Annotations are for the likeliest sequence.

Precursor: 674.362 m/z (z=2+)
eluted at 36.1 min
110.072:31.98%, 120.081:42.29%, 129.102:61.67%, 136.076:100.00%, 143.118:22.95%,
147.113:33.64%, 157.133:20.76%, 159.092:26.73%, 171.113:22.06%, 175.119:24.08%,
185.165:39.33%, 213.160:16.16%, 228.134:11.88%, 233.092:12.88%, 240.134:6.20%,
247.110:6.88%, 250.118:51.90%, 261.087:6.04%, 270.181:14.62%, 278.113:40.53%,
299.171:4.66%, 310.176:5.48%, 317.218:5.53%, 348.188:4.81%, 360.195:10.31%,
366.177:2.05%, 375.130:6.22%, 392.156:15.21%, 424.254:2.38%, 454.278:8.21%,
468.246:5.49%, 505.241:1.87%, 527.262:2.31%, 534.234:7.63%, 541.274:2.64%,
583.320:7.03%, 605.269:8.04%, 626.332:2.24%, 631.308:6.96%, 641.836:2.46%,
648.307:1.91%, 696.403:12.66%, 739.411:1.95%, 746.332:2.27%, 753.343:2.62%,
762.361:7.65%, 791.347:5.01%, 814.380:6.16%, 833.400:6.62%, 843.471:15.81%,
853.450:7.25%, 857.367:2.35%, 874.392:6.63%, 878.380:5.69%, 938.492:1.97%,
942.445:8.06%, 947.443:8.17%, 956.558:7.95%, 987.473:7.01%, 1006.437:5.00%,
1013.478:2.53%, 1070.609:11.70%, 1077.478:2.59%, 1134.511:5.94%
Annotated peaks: imm(H) = 110.07 | imm(F) = 120.08 | y1-H2O = 129.10 | imm(Y) = 136.08 | VA-CO internal = 143.12 | y1 = 147.11 | VA internal = 171.11 | NL internal = 228.13 | a2 = 250.12 | b2-NH3 = 261.09 | b2 = 278.11 | y3 = 317.22 | EHV internal = 366.18 | b3-NH3 = 375.13 | b3 = 392.16 | y4 = 454.28 | b4 = 505.24 | FIEH internal = 527.26 | y5 = 583.32 | y6 = 696.40 | y7 = 843.47 | y8 = 956.56 | b8-H2O = 1013.48
Proposed peptide: NYNLFIEHVAK (confidence 90%)
Theoretical neutral mass: 1346.6983 Da; Intensity explained: 60%; Backbone bonds with an ion: 8 of 10; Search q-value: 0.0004; Neutral mass: 1346.709 Da; Residues whose order the peaks leave open: N1-Y2, V9-A10

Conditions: The peptides come from proteins digested with trypsin. Measured on Q Exactive HF.